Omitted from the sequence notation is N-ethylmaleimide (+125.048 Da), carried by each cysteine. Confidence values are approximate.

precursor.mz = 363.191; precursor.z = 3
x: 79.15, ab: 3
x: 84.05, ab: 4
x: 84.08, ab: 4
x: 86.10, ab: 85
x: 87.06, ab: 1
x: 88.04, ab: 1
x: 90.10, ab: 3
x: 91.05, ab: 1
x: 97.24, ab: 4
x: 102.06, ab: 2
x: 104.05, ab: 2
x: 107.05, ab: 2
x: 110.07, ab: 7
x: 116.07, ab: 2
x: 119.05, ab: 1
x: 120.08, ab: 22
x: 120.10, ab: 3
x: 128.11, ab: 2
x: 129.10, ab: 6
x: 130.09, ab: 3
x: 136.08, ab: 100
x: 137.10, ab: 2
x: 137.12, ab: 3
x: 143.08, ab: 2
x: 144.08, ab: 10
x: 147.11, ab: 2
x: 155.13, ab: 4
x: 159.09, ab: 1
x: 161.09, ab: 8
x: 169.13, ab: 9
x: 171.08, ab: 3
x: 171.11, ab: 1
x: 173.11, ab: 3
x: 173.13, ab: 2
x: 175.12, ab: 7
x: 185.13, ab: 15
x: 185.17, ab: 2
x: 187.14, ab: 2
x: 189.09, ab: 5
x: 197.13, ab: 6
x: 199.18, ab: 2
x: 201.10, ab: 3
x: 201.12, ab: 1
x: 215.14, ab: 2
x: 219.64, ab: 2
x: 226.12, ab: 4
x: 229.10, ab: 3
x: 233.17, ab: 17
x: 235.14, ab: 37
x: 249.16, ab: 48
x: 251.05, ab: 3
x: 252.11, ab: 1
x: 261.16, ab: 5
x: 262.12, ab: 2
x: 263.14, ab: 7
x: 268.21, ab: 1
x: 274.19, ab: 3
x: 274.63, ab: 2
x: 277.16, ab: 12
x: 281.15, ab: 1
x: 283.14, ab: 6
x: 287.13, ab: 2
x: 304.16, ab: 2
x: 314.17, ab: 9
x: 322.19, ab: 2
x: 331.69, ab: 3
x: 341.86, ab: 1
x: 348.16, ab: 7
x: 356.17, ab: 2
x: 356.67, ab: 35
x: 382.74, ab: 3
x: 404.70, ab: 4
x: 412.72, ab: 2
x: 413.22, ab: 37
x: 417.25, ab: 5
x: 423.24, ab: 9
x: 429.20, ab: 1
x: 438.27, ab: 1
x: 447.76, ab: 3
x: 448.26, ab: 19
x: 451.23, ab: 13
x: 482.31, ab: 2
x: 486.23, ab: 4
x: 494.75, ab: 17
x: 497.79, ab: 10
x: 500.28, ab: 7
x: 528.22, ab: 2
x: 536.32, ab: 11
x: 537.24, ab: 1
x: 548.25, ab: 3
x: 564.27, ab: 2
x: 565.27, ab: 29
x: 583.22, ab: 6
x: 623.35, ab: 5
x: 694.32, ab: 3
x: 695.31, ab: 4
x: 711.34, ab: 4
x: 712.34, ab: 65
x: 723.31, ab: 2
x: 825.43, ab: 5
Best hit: VYIFNHER[+10.0083]
Match confidence: high
PTMs: a heavy SILAC label on R8 | Elemental formula: C44[13C]6H72N10[15N]4O13 | Share of listed intensity explained: 72% | Backbone bonds with an ion: 7 of 7 | Source protein: DREAM (Strica, Q7KHK9) | Observed mass: 1086.551 Da | Residues whose order the peaks leave open: none
Identified fragments: 136.08: imm(Y); 86.10: imm(L/I); 712.34: y5; 249.16: int. YI-CO; 235.14: a2; 413.22: y6++; 356.67: y5++; 565.27: y4; 120.08: imm(F); 494.75: y7++; 233.17: int. IF-CO; 185.13: y1; 451.23: y3; 277.16: int. YI; 314.17: y2; 110.07: imm(H); 263.14: b2; 348.16: y5-NH3++; 283.14: y4++; 261.16: int. IF; 825.43: y6; 695.31: y5-NH3; 486.23: y7-NH3++; 404.70: y6-NH3++; 84.05: imm(E-H2O); 226.12: y3++; 548.25: y4-NH3; 102.06: imm(E); 274.63: y4-NH3++; 262.12: int. FN; 252.11: int. NH; 87.06: imm(N)

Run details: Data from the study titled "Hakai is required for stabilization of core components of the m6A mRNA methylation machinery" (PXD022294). The sample under study is from Drosophila melanogaster. Digested with trypsin. MS2 spectra: HCD, acquired on Q Exactive Plus.